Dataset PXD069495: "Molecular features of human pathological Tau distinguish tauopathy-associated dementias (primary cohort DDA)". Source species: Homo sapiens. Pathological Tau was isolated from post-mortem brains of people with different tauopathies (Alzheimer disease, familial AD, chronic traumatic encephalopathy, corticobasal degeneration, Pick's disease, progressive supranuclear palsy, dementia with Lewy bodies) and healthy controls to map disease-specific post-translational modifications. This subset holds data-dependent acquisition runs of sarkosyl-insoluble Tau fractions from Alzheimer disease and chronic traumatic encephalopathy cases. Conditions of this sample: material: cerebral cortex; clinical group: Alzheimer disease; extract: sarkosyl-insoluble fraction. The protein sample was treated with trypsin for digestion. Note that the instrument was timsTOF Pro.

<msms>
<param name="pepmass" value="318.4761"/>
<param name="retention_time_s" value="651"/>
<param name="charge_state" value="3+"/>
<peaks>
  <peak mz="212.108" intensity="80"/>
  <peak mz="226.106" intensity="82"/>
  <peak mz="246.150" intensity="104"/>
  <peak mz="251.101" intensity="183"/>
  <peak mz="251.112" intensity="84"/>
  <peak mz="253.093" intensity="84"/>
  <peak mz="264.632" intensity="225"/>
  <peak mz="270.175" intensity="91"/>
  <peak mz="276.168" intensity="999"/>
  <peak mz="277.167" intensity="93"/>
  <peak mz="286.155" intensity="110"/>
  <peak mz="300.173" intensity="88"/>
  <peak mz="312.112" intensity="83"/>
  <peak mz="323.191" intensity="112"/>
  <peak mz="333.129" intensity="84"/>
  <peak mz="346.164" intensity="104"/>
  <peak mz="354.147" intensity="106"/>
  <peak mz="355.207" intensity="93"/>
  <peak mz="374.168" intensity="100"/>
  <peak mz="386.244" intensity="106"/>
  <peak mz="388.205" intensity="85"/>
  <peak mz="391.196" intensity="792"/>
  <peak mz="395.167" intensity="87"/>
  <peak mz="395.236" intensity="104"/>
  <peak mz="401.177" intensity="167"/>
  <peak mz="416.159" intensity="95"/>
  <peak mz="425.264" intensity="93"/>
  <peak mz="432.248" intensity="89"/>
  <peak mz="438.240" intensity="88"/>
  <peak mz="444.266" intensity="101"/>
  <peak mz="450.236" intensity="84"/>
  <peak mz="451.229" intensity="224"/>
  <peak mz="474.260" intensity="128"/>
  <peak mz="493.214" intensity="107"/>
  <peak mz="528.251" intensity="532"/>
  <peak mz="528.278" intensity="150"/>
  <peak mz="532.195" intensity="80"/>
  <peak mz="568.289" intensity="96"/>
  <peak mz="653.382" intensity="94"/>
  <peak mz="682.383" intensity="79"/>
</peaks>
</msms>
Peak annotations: 276.168: y2 | 391.196: y3 | 528.251: y4 | 264.632: y4^2+ | 346.164: y5^2+ | 374.168: y3-NH3 | 395.167: y6-NH3^2+ | 253.093: int(HD) | 416.159: int(DYH)
Assignment: FDYHDTR
Certainty: very high
Formula: C42H56N12O14 | Precursor error: +2.7 ppm | Intensity explained: 48% | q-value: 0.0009 | Precursor neutral mass: 952.406 Da | Order not shown by the fragments: F1-D2, T6-R7